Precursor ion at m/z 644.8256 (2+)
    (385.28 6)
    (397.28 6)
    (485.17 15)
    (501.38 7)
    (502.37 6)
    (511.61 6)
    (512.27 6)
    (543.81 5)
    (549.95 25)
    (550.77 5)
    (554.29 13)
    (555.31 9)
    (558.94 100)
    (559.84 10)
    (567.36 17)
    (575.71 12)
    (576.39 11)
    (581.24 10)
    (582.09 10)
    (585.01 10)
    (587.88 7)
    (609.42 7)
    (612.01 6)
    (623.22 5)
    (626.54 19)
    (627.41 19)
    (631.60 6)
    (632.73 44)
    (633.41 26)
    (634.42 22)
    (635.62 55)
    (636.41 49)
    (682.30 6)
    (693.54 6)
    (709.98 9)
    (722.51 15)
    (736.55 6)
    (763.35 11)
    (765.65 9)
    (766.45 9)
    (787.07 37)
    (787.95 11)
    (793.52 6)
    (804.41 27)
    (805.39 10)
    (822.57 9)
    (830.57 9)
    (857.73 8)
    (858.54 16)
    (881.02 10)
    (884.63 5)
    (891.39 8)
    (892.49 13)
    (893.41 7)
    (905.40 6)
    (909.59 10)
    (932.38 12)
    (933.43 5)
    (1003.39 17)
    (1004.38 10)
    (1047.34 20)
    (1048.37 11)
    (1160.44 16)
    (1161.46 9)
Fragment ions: 397.28 = y3+ +SYK, 567.36 = y5+ +AV, 682.30 = y6+ +D, 932.38 = y8+ +SY, 1047.34 = y9+ +D, 1160.44 = y10+ +L, 722.51 = b6+, 793.52 = b7+ +A, 892.49 = b8+ +V, 635.62 = precursor-H2O++, 893.41 = b8+ 13C, 933.43 = y8+ 13C, 1048.37 = y9+ 13C, 1161.46 = y10+ 13C
Hits:
* KLDSYDAVSYK, 99%
Modified residues: none
Bonds covered: 7 of 10
Observed mass: 1287.637 Da
Residues the ladder does not order: S4-Y5, S9-K11

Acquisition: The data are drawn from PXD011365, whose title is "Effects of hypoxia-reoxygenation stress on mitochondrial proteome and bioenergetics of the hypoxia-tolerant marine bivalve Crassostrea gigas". The sample is from Magallana gigas. Conditions of this sample: material: gill mitochondria; extract: phosphoprotein-enriched mitochondrial proteins. Enzyme used for proteolysis: trypsin. Fragment masses are of low resolution, good to about 0.5 m/z.